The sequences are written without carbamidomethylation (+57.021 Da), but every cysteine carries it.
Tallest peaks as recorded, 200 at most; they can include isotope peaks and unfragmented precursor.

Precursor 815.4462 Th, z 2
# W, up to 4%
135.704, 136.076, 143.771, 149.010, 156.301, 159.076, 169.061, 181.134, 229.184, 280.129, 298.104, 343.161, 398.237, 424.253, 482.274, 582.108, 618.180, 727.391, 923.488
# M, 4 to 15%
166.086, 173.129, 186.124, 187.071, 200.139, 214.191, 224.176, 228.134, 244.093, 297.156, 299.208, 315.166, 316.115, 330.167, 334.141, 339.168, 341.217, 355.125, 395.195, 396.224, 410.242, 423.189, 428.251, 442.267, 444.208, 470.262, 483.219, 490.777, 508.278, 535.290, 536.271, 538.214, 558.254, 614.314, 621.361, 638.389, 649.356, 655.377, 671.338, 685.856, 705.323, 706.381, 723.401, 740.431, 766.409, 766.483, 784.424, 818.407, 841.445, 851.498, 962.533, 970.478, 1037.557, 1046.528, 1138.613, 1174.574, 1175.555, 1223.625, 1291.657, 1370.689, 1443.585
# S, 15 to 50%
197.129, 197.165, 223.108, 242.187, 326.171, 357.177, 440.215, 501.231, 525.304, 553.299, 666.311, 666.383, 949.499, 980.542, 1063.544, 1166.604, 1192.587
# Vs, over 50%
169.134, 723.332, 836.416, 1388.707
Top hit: KIPVENLLGKEGEGF
P(correct): 99%
Calculated mass: 1628.8774 Da
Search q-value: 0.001
Source protein: Very long-chain specific acyl-CoA dehydrogenase, mitochondrial (acdh-12, Q19057)
Location: 284-298
What each peak is: 159.076 -> internal EG-CO, 166.086 -> y1, 169.061 -> internal EG-H2O, 169.134 -> internal PV-CO, 186.124 -> internal GK, 187.071 -> internal EG, 197.129 -> internal PV, 200.139 -> internal NL-CO, 214.191 -> a2, 223.108 -> y2, 224.176 -> b2-H2O, 228.134 -> internal NL, 242.187 -> b2, 244.093 -> internal EN, 297.156 -> internal GKE-H2O, 298.104 -> internal EGE-H2O, 299.208 -> internal LGK, 315.166 -> internal GKE, 316.115 -> internal EGE, 326.171 -> internal PVE, 334.141 -> y3-H2O, 339.168 -> internal ENL-H2O, 341.217 -> internal NLL, 343.161 -> internal VEN, 357.177 -> internal ENL, 398.237 -> internal NLLG, 428.251 -> internal LGKE, 440.215 -> internal PVEN, 444.208 -> internal KEGE, 470.262 -> internal ENLL, 538.214 -> y5, 553.299 -> internal PVENL, 666.311 -> y6, 666.383 -> internal PVENLL, 685.856 -> y13-H2O++, 705.323 -> y7-H2O, 723.332 -> y7, 818.407 -> y8-H2O, 836.416 -> y8, 949.499 -> y9, 1063.544 -> y10, 1174.574 -> y11-H2O, 1175.555 -> y11-NH3, 1192.587 -> y11, 1291.657 -> y12, 1370.689 -> y13-H2O, 1388.707 -> y13

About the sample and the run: Biological source: Caenorhabditis elegans. Protease: chymotrypsin.